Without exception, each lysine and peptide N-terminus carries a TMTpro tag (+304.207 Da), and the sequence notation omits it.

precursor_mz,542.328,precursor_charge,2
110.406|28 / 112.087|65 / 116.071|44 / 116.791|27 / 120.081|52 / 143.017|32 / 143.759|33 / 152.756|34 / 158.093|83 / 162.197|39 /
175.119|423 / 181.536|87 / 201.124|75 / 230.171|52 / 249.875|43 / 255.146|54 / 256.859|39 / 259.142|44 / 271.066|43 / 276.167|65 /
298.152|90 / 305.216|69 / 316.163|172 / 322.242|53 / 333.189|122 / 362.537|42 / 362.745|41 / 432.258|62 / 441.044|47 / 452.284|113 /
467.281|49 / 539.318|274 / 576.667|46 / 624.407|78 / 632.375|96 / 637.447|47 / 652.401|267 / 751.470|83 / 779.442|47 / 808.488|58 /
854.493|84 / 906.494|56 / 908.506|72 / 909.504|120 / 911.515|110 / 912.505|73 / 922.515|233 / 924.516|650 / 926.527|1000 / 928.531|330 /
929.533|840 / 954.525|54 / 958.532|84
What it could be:
#1 FSIVGTR - 0.99
Monoisotopic mass: 1082.6409 Da
Intensity explained: 31%
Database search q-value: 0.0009
Precursor neutral mass: 1082.641 Da
Order not shown by the fragments: none
Fragment annotation: 112.087 [Imm-R-17], 120.081 [Imm-F], 158.093 [y1-17], 175.119 [y1], 259.142 [y2-17], 276.167 [y2], 305.216 [tag ion], 316.163 [y3-17], 333.189 [y3], 432.258 [y4], 452.284 [b1], 539.318 [b2], 624.407 [a3], 632.375 [y6], 652.401 [b3], 751.470 [b4], 808.488 [b5]

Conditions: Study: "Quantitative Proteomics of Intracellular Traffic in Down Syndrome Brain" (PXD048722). Organism of origin: Mus musculus. Experimental condition: strain: Ts65Dn x B6C3F1 offspring; material: cerebral cortex synaptic fraction; extract: Triton-insoluble synaptic fraction. enzyme=trypsin. MS/MS acquired on Orbitrap Fusion.